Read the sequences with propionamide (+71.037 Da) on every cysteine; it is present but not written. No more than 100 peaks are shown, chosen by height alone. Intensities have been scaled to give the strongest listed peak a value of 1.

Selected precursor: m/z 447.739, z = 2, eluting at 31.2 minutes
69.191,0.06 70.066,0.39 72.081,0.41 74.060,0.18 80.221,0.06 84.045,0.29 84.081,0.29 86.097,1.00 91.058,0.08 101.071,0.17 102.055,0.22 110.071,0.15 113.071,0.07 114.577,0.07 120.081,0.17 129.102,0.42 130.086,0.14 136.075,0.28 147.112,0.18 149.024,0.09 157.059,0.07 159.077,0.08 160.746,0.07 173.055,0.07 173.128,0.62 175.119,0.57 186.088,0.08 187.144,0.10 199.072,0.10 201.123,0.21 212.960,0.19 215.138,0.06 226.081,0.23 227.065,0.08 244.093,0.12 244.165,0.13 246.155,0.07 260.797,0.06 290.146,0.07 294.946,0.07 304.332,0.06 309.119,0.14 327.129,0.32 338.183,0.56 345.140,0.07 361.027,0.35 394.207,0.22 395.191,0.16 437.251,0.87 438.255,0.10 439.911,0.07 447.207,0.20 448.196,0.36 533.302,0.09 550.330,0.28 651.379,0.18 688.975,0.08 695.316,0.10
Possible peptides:
* ENTLVYR (high, 99%)
Mods: none
Intensity explained: 50%
Observed mass: 893.463 Da
Order not fixed by the main ion series: E1-N2
Explained peaks:
86.097,imm L/I
437.251,y3
175.119,y1
338.183,y2
72.081,imm V
327.129,b3-H2O
84.045,imm E-H2O
550.330,y4
136.075,imm Y
226.081,b2-H2O
102.055,a1
74.060,imm T
651.379,y5
244.093,b2
438.255,y3 M+1
187.144,int TL-CO
533.302,y4-NH3
227.065,b2-NH3
345.140,b3
215.138,int TL

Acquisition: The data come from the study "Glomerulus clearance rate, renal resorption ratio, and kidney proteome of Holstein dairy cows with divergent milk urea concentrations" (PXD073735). Organism: Bos taurus. Experimental condition: strain: German Holstein; material: kidney cortex and medulla; medium: total mixed ration, 15% crude protein. The protease here was trypsin. The measurements were made on Q Exactive HF.